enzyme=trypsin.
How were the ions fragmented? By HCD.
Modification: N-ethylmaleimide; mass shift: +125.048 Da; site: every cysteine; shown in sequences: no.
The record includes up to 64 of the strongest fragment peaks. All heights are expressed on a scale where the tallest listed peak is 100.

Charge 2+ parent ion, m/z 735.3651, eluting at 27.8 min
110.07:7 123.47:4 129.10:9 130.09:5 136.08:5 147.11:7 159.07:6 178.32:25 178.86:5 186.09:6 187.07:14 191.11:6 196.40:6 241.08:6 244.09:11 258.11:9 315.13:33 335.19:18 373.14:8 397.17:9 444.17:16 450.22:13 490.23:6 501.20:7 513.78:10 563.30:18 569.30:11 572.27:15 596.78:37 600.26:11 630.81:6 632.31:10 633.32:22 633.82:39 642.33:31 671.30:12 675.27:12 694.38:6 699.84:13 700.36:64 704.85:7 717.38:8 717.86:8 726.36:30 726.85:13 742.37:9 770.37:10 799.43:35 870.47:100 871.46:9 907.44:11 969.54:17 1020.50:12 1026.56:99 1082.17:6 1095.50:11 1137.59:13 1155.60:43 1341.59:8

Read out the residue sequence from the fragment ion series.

Precursor record: m/z 735.3651 | charge 2+ | neutral mass 1468.716 Da.

y-ion ladder, read starting at the C-terminus, from H2O plus a proton (19.018):
y1 147.11: +128.09 = K
y3 335.19: +188.08 = a gap that could be G + M, or S + T
y4 450.22: +115.03 = D
y5 563.30: +113.08 = L/I
y6 700.36: +137.06 = H
y7 799.43: +99.07 = V
y8 870.47: +71.04 = A
y9 969.54: +99.07 = V
y10 1026.56: +57.02 = G
y11 1155.60: +129.04 = E
Spacing between the final y ion and MH+: 314.12 = a gap that could be Q + W

b fragments, read from the N-terminus, starting with one proton (1.007):
b? 187.07: +186.06 = a gap that could be W, or A + D, or E + G
b? 315.13: +128.06 = Q
b? 444.17: +129.04 = E
b? 501.20: +57.03 = G
b? 600.26: +99.06 = V
b? 671.30: +71.04 = A
b? 770.37: +99.07 = V
b? 1020.50: +250.13 = a gap that could be H + L/I

Putting the steps together: <186.06>QEGVAVHLD<188.08>K. This is not a full sequence. L is written for L/I.

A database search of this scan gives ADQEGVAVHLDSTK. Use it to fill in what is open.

186.06: AD, 186.064 by calculation
188.08: ST, 188.080 by calculation
Peptide mass: 1468.716 Da (calculated).

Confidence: 99%
Annotated peaks:
* 147.11 = y1
* 335.19 = y3
* 450.22 = y4
* 563.30 = y5
* 700.36 = y6
* 799.43 = y7
* 870.47 = y8
* 969.54 = y9
* 1026.56 = y10
* 513.78 = y10++
* 1155.60 = y11
* 642.33 = y12++
* 699.84 = y13++
* 187.07 = b2
* 315.13 = b3
* 444.17 = b4
* 501.20 = b5
* 600.26 = b6
* 671.30 = b7
* 770.37 = b8
* 1020.50 = b10
* 129.10 = y1-H2O
* 130.09 = y1-NH3
* 1137.59 = y11-H2O
* 569.30 = y11-H2O++
* 633.32 = y12-H2O++
* 633.82 = y12-NH3++
* 159.07 = a2
* 572.27 = a6
* 742.37 = a8
* 726.36 = precursor-H2O++
* 726.85 = precursor-NH3++
* 244.09 = internal DQ
* 258.11 = internal QE
* 373.14 = internal DQE
* 110.07 = Imm-H